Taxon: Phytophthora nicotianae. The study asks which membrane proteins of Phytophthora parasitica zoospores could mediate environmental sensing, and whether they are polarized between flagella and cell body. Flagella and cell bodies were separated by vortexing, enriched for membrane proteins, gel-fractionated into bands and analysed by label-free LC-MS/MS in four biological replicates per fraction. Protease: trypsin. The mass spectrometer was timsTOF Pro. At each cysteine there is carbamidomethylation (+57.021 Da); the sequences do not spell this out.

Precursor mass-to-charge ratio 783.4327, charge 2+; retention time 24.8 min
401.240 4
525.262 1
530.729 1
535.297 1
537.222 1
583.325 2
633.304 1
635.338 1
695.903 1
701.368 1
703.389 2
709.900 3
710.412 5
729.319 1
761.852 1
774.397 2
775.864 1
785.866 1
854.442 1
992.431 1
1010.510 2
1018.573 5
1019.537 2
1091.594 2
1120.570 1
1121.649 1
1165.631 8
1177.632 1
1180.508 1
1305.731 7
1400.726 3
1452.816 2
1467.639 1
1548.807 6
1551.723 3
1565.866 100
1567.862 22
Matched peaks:
1165.631,y11
583.325,y11++
401.240,b4
1019.537,b10
1177.632,b12
1305.731,b13
709.900,b14++
1565.866,precursor
First choice: LSTVPHVDAVASKLQ[Deamidated]
Confidence in the match: 50%